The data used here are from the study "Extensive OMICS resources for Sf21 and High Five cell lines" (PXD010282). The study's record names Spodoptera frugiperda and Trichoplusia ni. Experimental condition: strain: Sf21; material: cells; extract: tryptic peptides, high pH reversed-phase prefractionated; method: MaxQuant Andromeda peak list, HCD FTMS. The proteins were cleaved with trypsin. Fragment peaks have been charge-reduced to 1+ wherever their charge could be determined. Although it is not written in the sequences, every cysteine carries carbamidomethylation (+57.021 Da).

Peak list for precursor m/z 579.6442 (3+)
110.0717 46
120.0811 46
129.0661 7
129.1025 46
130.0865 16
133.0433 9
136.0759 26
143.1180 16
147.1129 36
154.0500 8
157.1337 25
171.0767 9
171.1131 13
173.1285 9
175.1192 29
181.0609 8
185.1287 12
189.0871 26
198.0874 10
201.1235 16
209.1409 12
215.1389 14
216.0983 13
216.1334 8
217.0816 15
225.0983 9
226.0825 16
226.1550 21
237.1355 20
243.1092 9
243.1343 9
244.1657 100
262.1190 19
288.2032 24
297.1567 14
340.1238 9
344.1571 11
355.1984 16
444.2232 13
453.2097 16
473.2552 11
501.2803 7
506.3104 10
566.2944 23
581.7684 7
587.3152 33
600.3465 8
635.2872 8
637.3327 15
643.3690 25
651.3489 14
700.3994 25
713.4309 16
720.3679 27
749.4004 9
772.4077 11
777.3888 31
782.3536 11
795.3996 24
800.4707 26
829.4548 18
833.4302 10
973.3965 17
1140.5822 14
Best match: HVSELATGLELSQQPK - 0.99
Mods: none
Formula: C75H125N21O26
Calculated mass: 1735.9105 Da
Precursor mass error: +0.2 ppm
Matched intensity: 44%
Bonds covered: 9 of 15
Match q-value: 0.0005
Observed mass: 1735.911 Da
Residues the ladder does not order: H1-V2, S3-E4, T7-G8, L9-E10, S12-Q14
Ions assigned: 147.1129 (y1 +K) | 244.1657 (y2 +P) | 587.3152 (y5 +SQQ) | 700.3994 (y6 +L) | 237.1355 (b2 +HV) | 453.2097 (b4 +SE) | 566.2944 (b5 +L) | 637.3327 (b6 +A) | 795.3996 (b8 +TG) | 129.1025 (y1-H2O) | 130.0865 (y1-NH3) | 226.1550 (y2-H2O) | 355.1984 (y3-NH3) | 720.3679 (b7-H2O) | 777.3888 (b8-H2O) | 209.1409 (a2) | 344.1571 (int(SQQ)) | 110.0717 (immonium H)